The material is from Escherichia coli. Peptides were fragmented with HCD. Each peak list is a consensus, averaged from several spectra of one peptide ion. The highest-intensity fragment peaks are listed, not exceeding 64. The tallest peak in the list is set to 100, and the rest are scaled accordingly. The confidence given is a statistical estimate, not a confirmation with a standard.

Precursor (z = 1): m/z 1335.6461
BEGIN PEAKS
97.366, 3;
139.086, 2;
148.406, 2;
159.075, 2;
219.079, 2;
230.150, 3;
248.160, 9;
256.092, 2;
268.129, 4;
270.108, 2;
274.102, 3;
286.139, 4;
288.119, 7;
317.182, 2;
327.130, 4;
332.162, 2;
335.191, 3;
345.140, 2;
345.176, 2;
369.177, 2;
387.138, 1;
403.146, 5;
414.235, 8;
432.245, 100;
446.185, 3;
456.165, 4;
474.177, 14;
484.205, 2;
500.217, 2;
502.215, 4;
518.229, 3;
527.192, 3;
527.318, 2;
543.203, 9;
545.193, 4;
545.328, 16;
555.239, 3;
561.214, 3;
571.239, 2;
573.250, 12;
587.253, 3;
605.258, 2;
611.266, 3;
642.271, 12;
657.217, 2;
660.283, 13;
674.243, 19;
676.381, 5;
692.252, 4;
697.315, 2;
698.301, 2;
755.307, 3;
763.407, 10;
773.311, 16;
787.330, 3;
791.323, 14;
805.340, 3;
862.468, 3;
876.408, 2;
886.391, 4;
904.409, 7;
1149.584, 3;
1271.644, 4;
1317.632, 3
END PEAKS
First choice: ADSAEVSMIPSTK
Conf.: confident, 99%
Other possibilities: none
PTMs: none | Molecular formula: C55H94N14O22S | Matched intensity: 72% | Order not fixed by the main ion series: A1-D2, T12-K13
Fragment ions:
248.160 → y2
335.191 → y3
432.245 → y4
545.328 → y5
763.407 → y7
862.468 → y8
1149.584 → y11
274.102 → b3
345.140 → b4
474.177 → b5
573.250 → b6
660.283 → b7
791.323 → b8
904.409 → b9
230.150 → y2-H2O
317.182 → y3-H2O
414.235 → y4-H2O
555.239 → b6-H2O
642.271 → b7-H2O
773.311 → b8-H2O
886.391 → b9-H2O
159.075 → a2
446.185 → a5
876.408 → a9
1317.632 → parent-H2O
219.079 → SM internal
268.129 → PST-H2O internal
270.108 → SAE-H2O internal
286.139 → PST internal
288.119 → SAE internal
332.162 → SMI internal
403.146 → DSAE internal